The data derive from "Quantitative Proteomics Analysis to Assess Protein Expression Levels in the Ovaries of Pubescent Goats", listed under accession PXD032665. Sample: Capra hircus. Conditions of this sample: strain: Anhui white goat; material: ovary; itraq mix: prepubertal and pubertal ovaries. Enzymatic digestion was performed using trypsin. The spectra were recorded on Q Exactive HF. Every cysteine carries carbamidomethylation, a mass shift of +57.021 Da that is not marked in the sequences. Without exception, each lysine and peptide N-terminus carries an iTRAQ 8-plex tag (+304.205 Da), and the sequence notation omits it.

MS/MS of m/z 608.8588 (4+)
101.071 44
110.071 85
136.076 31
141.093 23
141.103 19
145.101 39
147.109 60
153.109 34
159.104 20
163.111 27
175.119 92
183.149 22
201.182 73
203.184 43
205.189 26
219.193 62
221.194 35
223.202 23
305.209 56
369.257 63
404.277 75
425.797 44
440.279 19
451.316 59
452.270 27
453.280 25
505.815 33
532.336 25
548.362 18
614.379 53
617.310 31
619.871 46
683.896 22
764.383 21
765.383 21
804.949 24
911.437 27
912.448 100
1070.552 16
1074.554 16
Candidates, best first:
#1 KICLDQQNPLYK (prob. 99%)
PTMs: only the fixed ones
Formula: C88[13C]21H182N27[15N]3O29S
Precursor neutral mass: 2431.406 Da
Residues the ladder does not order: L4-D5, Q7-N8, P9-L10
Matched peaks:
101.071 Q immonium
136.076 Y immonium
305.209 tag ion
369.257 b1++
425.797 b2++
451.316 y1+
505.815 b3++
614.379 y2+
619.871 b5++
683.896 b6++
804.949 b8++